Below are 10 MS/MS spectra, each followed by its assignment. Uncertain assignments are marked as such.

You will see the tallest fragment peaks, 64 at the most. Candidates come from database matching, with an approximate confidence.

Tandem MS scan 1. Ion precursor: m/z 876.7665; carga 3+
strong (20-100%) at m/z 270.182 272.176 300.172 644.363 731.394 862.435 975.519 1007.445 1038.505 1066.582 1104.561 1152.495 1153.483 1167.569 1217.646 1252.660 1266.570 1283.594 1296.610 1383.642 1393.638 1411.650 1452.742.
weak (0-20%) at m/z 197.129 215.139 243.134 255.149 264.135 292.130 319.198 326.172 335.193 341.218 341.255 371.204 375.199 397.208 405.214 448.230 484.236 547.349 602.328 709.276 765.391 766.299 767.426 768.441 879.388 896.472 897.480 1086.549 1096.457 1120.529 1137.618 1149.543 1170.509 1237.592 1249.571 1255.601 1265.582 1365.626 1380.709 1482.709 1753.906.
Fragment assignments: 319.198 is y3 +ATK, 644.363 is y6 +PVE, 731.394 is y7 +S, 862.435 is y8 +M, 975.519 is y9 +I, 1104.561 is y10 +E, 1217.646 is y11 +I, 292.130 is b2 +QY, 405.214 is b3 +L, 1170.509 is b10, 1283.594 is b11 +L, 1411.650 is b12 +Q, 1086.549 is y10-H2O, 1096.457 is b9-NH3, 1152.495 is b10-H2O, 1153.483 is b10-NH3, 1265.582 is b11-H2O, 1266.570 is b11-NH3, 1393.638 is b12-H2O, 264.135 is a2, 1255.601 is a11, 197.129 is internal PV, 215.139 is internal IE-CO, 243.134 is internal IE, 326.172 is internal PVE, 397.208 is internal PVEA, 709.276 is internal PEHDTE
Suggested sequence: QYLPEHDTEGLQIEIMSPVEATK (99%)

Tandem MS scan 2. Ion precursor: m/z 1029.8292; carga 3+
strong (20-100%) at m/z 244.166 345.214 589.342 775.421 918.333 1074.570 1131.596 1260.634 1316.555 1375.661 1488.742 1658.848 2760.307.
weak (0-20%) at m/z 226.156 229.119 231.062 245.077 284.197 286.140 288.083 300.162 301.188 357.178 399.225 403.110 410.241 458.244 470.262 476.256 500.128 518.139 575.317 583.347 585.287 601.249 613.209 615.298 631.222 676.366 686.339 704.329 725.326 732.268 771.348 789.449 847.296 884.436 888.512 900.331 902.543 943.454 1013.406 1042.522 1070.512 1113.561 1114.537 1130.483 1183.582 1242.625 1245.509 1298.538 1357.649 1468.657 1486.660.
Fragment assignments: 244.166 is y2 +PK, 345.214 is y3 +T, 476.256 is y4 +M, 589.342 is y5 +L, 775.421 is y6 +W, 888.512 is y7 +I, 1074.570 is y9 +GE, 1131.596 is y10 +G, 1260.634 is y11 +E, 1375.661 is y12 +D, 1488.742 is y13 +I, 1658.848 is y15 +GL, 231.062 is b2 +DD, 403.110 is b4 +DG, 518.139 is b5 +D, 631.222 is b6 +L, 732.268 is b7 +T, 847.296 is b8 +D, 918.333 is b9 +A, 1130.483 is b11 +LV, 1245.509 is b12 +D, 1316.555 is b13 +A, 1486.660 is b15 +IG, 226.156 is y2-H2O, 458.244 is y4-H2O, 1242.625 is y11-H2O, 1357.649 is y12-H2O, 500.128 is b5-H2O, 613.209 is b6-H2O, 900.331 is b9-H2O, 1013.406 is b10-H2O, 1298.538 is b13-H2O, 1468.657 is b15-H2O, 229.119 is internal DL, 245.077 is internal DE, 284.197 is internal ALV, 286.140 is internal GDL, 288.083 is internal DDG, 357.178 is internal DAIG, 399.225 is internal DALV
Suggested sequence: DDDGDLTDALVDAIGLIDEGGEIWLMTPK (99%)

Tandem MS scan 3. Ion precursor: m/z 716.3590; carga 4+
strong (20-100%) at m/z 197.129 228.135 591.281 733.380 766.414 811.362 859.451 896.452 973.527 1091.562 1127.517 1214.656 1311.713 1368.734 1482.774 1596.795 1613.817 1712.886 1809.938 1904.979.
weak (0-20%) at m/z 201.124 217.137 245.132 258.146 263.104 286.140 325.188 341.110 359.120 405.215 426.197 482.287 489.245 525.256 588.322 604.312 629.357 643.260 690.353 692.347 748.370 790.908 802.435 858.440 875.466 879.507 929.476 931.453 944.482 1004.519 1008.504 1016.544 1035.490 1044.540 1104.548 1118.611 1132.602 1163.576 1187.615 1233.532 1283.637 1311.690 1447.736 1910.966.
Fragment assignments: 482.287 is y4, 629.357 is y5 +F, 766.414 is y6 +H, 879.507 is y7 +L, 1016.544 is y8 +H, 1214.656 is y10 +PT, 1311.713 is y11 +P, 1368.734 is y12 +G, 1482.774 is y13 +N, 1613.817 is y14 +M, 1712.886 is y15 +V, 1809.938 is y16 +P, 1910.966 is y17 +T, 286.140 is b3 +VGE, 591.281 is b6 +FSA, 690.353 is b7 +V, 733.380 is y13-NH3^2+, 1596.795 is y14-NH3, 1004.519 is y18-H2O^2+, 1163.576 is y21-NH3^2+, 1035.490 is b10-H2O, 258.146 is a3, 197.129 is internal PV, 263.104 is internal FD, 405.215 is internal FSAV
Suggested sequence: VGEFSAVFDTPVMNGPPTHLHFHVAR (99%)

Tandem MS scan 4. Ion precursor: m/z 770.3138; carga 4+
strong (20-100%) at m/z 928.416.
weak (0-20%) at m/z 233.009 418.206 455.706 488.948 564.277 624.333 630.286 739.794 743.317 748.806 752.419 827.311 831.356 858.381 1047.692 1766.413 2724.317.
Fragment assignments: no ion series assigned
Suggested sequence: unassigned

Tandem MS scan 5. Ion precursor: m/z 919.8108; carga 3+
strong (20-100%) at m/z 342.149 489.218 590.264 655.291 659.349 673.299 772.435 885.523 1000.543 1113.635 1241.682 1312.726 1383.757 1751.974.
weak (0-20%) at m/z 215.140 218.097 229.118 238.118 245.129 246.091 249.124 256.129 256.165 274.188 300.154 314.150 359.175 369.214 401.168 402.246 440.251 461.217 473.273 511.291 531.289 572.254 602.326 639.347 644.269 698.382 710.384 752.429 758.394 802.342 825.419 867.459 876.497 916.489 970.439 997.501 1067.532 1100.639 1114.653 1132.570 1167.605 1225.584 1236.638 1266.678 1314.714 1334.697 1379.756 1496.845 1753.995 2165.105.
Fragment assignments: no ion series assigned
Suggested sequence: no confident match

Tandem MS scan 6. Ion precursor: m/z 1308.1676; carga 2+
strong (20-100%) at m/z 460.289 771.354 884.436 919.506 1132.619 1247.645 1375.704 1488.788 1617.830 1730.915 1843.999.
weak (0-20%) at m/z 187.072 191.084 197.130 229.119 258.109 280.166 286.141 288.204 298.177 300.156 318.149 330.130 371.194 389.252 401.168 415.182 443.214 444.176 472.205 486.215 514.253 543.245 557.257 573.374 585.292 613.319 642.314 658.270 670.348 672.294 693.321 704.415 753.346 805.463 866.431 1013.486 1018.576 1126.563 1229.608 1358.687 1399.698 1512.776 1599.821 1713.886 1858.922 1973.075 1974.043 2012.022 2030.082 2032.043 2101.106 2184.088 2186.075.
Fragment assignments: 288.204 is y2 +LR, 389.252 is y3 +T, 460.289 is y4 +A, 573.374 is y5 +I, 704.415 is y6 +M, 805.463 is y7 +T, 919.506 is y8 +N, 1018.576 is y9 +V, 1132.619 is y10 +N, 1247.645 is y11 +D, 1375.704 is y12 +Q, 1488.788 is y13 +L, 1617.830 is y14 +E, 1730.915 is y15 +L, 1843.999 is y16 +I, 2030.082 is y18 +GE, 2101.106 is y19 +A, 229.119 is b2 +ID, 443.214 is b4 +VD, 514.253 is b5 +A, 585.292 is b6 +A, 642.314 is b7 +G, 771.354 is b8 +E, 884.436 is b9 +I, 1126.563 is b11 +LE, 1358.687 is y12-NH3, 1599.821 is y14-H2O, 1713.886 is y15-NH3, 753.346 is b8-H2O, 866.431 is b9-H2O, 187.072 is internal DA, 258.109 is internal DAA, 286.141 is internal VDA, 300.156 is internal GEI, 330.130 is internal DVD, 371.194 is internal ELQ, 401.168 is internal DVDA
Suggested sequence: IDVDAAGEILELQDNVNTMIATLR isolated at M+1 (90%)

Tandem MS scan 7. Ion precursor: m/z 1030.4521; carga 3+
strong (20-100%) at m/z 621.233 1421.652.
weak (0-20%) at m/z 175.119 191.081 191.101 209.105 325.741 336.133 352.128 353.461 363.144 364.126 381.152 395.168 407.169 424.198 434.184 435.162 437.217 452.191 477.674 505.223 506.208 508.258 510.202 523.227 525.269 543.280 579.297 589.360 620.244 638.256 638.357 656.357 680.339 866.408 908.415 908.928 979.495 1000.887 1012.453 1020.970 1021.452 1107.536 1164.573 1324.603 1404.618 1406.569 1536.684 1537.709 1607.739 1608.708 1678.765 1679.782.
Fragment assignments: no ion series assigned
Suggested sequence: unknown

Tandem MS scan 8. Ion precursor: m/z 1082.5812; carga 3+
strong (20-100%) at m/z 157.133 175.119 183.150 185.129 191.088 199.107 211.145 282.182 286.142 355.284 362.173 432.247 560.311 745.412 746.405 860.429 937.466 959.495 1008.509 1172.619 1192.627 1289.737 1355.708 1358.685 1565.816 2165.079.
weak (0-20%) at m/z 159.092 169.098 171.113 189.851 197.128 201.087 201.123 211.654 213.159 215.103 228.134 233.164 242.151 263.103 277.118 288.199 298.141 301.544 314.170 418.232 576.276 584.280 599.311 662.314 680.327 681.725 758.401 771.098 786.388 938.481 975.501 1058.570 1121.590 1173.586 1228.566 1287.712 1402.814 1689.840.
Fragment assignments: no ion series assigned
Suggested sequence: no reliable match

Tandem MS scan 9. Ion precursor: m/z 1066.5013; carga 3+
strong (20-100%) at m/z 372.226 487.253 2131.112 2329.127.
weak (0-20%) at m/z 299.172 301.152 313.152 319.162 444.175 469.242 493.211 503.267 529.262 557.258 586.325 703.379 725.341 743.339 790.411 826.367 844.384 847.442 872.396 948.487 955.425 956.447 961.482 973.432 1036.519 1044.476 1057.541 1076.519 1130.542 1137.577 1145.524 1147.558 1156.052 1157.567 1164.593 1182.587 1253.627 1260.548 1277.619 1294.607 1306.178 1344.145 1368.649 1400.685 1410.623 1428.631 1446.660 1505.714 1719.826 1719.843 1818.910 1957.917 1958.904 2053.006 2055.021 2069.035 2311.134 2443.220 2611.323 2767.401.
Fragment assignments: no ion series assigned
Suggested sequence: unknown

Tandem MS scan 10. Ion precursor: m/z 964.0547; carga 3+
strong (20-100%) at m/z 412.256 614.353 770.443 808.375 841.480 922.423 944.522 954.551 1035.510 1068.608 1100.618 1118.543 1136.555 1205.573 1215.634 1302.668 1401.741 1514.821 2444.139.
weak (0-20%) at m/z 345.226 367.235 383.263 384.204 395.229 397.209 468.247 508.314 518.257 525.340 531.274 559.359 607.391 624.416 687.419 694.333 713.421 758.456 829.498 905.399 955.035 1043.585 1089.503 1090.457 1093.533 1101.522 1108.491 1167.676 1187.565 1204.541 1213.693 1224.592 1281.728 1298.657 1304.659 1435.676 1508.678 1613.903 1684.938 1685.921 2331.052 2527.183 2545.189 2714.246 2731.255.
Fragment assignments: no ion series assigned
Suggested sequence: no reliable match

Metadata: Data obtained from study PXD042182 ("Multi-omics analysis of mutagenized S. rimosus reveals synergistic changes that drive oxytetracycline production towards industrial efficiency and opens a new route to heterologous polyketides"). The sample under study is from Streptomyces rimosus subsp. rimosus. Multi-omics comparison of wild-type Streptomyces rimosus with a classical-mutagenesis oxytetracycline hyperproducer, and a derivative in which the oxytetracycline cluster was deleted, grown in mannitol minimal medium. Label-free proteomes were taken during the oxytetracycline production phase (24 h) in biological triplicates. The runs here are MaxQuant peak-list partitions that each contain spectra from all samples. Digestion protease: trypsin. The mass spectrometer was Q Exactive HF. Charge deconvolution was applied to those fragments whose charge was readable.